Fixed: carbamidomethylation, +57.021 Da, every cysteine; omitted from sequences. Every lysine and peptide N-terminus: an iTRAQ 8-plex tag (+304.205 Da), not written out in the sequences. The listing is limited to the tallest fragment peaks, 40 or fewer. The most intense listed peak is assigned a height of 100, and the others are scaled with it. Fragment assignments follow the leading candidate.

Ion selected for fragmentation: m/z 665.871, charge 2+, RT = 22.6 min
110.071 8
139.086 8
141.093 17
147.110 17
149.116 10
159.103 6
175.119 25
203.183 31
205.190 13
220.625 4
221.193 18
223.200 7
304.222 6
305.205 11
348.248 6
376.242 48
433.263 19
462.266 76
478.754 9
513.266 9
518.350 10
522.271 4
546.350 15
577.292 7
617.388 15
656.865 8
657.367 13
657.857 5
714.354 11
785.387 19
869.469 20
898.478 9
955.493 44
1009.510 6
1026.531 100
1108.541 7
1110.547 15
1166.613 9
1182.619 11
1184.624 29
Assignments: 110.071 is imm H; 175.119 is y1; 348.248 is a1; 376.242 is b1; 433.263 is b2; 462.266 is y4; 478.754 is b7 2+; 513.266 is b8-H2O 2+; 518.350 is a3; 522.271 is b8 2+; 546.350 is b3; 577.292 is y5; 617.388 is b4; 656.865 is precursor-H2O 2+; 657.367 is precursor-NH3 2+; 714.354 is y6; 785.387 is y7; 869.469 is b6; 898.478 is y8; 955.493 is y9
Match: AGLAHDSSIR
Probability correct: 0.99
Elemental formula: C49[13C]7H95N18[15N]O18
Calculated monoisotopic mass: 1329.7308 Da
Backbone bonds with an ion: 9 of 9
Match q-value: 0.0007

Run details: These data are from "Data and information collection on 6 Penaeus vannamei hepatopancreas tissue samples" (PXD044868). In terms of species, the sample is from Penaeus vannamei. Proteins were proteolysed with trypsin. Analysis was carried out on Q Exactive HF.